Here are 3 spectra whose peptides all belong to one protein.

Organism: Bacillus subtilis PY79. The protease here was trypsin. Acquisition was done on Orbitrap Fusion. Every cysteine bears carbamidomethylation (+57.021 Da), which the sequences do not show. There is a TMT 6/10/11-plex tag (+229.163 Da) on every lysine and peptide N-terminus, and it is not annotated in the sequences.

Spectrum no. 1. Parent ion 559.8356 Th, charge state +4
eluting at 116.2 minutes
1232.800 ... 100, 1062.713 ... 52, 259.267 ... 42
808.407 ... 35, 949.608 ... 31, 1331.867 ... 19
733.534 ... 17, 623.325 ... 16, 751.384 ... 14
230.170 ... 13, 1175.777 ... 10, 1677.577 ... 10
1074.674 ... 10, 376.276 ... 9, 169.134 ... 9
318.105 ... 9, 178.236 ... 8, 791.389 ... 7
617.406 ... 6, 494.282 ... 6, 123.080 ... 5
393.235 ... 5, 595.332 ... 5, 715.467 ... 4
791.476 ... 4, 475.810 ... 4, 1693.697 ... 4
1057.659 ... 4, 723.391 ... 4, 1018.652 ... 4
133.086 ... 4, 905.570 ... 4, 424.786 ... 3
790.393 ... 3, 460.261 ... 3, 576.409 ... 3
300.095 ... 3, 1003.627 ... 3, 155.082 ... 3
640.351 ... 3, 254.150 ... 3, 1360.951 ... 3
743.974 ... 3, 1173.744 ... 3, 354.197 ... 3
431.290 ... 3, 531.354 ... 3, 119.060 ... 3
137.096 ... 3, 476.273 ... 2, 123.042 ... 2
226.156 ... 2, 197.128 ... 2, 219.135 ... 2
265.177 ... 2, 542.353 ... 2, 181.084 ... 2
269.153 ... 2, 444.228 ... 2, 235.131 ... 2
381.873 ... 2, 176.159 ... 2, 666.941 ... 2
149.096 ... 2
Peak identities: 155.082 internal GP, 169.134 internal PV-CO, 197.128 internal PV, 230.170 tag ion, 254.150 internal GPV, 376.276 y1, 393.235 b1, 424.786 y3^2, 476.273 b2-H2O, 494.282 b2, 595.332 a3, 623.325 b3, 723.391 a4, 733.534 y2, 751.384 b4, 790.393 b5-H2O, 808.407 b5, 949.608 y4, 1175.777 y6, 1232.800 y7, 1331.867 y8
Peptide: YTEQGPVGLLTDKK
Probability correct: 0.99

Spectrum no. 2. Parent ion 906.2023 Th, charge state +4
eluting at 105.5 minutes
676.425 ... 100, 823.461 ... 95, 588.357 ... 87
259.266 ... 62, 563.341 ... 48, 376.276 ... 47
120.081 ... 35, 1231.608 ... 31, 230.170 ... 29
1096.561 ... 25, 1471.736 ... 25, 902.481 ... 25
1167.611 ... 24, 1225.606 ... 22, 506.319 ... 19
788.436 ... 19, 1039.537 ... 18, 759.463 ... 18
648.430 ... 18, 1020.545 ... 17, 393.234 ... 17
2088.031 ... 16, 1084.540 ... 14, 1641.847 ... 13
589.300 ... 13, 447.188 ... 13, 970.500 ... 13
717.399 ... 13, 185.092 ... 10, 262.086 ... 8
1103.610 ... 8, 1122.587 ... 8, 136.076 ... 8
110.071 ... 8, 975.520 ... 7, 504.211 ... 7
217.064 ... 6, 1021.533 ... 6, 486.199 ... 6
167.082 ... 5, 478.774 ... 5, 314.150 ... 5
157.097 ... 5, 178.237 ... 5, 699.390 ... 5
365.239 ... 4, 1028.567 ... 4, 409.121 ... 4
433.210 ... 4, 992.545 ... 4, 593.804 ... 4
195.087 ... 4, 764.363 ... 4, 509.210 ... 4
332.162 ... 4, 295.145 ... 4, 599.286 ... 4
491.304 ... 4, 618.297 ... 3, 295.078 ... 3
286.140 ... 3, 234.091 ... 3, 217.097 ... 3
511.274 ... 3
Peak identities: 110.071 immonium H, 120.081 immonium F, 136.076 immonium Y, 157.097 internal GV, 167.082 internal PS-H2O, 185.092 internal PS, 195.087 internal GH, 230.170 tag ion, 234.091 internal M[+15.9949]N-CO, 262.086 internal M[+15.9949]N, 286.140 internal DGI, 295.078 internal M[+15.9949]M[+15.9949], 295.145 internal FF, 314.150 internal PSF-H2O, 332.162 internal PSF, 365.239 a1, 376.276 y1, 393.234 b1, 409.121 internal M[+15.9949]M[+15.9949]N, 433.210 internal FDGI, 447.188 internal PSFD, 491.304 y2, 504.211 internal PSFDG, 506.319 b2, 563.341 b3, 588.357 y3, 648.430 a4, 676.425 b4, 699.390 y4-H2O, 717.399 y4, 759.463 b5-CH4SO, 788.436 y5, 823.461 b5, 902.481 y6, 970.500 b6, 1020.545 b7-CH4SO, 1021.533 y7-H2O, 1039.537 y7, 1084.540 b7, 1096.561 y8, 1167.611 b8-CH4SO, 1225.606 y9, 1231.608 b8, 1471.736 y11, 1641.847 y13, 2088.031 y17
Peptide: YIGIM[+15.9949]M[+15.9949]NFFGVPSFDGIFVEGHNAEPDK
Probability correct: 0.99

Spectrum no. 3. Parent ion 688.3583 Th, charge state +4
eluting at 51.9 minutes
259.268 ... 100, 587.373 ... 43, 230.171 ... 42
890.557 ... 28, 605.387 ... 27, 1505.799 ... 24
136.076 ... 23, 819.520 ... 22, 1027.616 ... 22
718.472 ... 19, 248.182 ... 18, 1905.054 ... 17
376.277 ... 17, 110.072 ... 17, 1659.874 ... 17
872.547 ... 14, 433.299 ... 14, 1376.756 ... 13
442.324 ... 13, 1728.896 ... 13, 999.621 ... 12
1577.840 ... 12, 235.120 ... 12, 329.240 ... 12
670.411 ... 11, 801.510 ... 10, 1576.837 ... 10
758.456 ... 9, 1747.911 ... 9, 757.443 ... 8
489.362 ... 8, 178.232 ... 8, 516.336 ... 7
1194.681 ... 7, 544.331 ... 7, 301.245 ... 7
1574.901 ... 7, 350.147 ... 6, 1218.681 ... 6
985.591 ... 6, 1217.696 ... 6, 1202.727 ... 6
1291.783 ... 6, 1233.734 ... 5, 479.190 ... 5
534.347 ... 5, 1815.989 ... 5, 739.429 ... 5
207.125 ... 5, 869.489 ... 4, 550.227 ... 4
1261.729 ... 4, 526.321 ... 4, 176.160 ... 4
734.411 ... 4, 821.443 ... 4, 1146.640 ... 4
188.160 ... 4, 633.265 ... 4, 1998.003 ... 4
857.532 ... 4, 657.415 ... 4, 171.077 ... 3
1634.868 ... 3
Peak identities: 110.072 immonium H, 136.076 immonium Y, 207.125 internal HP-CO, 230.171 tag ion, 235.120 internal HP, 301.245 a1, 329.240 b1, 350.147 internal PHD, 376.277 y1, 433.299 y2, 442.324 b2, 479.190 internal PHDE, 516.336 y3-H2O, 534.347 y3, 550.227 internal PHDEA, 587.373 b3-H2O, 605.387 b3, 718.472 b4, 801.510 b5-H2O, 819.520 b5, 872.547 b6-H2O, 890.557 b6, 999.621 a7, 1027.616 b7, 1233.734 a9, 1261.729 b9, 1376.756 b10, 1505.799 b11, 1576.837 b12, 1577.840 b12 M+1, 1659.874 b13-H2O
Peptide: VLYITAHPHDEATSYSMATGK
Probability correct: 0.99

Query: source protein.
FMN-dependent NADH:quinone oxidoreductase 2 (azoR2, O32224).

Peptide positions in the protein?
VLYITAHPHDEATSYSMATGK (4-24), YTEQGPVGLLTDKK (127-140), YIGIMMNFFGVPSFDGIFVEGHNAEPDK (165-192).

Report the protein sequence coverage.
The protein has 211 residues and they cover 63 of them (30%).